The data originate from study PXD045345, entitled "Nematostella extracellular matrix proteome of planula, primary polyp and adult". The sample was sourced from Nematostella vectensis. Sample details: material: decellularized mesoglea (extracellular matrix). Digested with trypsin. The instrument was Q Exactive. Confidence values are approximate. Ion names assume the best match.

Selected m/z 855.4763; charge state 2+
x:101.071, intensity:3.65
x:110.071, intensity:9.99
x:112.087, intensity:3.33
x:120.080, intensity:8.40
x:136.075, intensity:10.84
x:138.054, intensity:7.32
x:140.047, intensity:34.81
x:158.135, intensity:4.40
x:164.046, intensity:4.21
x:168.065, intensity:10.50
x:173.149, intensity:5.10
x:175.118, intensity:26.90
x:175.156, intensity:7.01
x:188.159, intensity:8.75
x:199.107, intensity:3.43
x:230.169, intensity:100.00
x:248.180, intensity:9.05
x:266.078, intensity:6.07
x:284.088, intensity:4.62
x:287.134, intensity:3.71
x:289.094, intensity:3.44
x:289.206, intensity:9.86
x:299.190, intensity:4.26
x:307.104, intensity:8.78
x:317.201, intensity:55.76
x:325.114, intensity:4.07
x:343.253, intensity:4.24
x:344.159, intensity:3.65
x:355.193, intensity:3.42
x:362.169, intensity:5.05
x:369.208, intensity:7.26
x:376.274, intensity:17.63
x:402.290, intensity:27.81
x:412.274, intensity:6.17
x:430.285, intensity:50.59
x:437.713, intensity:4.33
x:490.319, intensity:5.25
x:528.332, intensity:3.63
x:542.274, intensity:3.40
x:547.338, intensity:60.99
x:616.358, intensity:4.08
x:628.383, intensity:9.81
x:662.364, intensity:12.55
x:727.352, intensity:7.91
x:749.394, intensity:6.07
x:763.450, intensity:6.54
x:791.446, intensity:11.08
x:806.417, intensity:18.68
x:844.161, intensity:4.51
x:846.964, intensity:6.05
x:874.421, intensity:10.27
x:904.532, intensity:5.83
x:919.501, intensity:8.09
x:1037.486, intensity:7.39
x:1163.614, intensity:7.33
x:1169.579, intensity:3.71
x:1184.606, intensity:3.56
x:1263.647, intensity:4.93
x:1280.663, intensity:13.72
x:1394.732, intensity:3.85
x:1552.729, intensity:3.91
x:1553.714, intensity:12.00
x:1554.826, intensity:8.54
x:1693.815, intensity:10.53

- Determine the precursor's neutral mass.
  Neutral mass = 2 × (m/z − 1.00728) = 1708.938 Da.

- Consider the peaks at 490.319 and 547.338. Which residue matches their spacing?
  The observed gap, 57.019, agrees with the residue mass of glycine (G), 57.021.

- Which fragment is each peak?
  [(376.274, "y1"), (490.319, "y2"), (547.338, "y3"), (662.364, "y4"), (749.394, "y5"), (806.417, "y6"), (919.501, "y7"), (1280.663, "y10"), (317.201, "b1"), (430.285, "b2"), (628.383, "b4"), (791.446, "b5"), (904.532, "b6"), (1163.614, "b9"), (1263.647, "y10-NH3"), (412.274, "b2-H2O"), (289.206, "a1"), (402.290, "a2"), (763.450, "a5"), (846.964, "p-NH3^2+"), (199.107, "PT internal"), (344.159, "PTY-H2O internal"), (362.169, "PTY internal"), (136.075, "Imm-Y"), (230.169, "tag ion")]

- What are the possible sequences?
  [TMT6plex]-SLPTYLGSN[Deamidated]GNK[TMT6plex]
Conf.: 0.99

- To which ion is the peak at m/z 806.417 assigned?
  m/z 806.417 = y6; the last 6 residues (GSNGNK), charge 1+.

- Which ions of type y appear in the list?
  y1, y2, y3, y4, y5, y6, y7 and y10.

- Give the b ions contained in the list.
  b1, b2, b4, b5, b6 and b9.

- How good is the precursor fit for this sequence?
  Computed m/z 855.4773, giving -1.2 ppm error.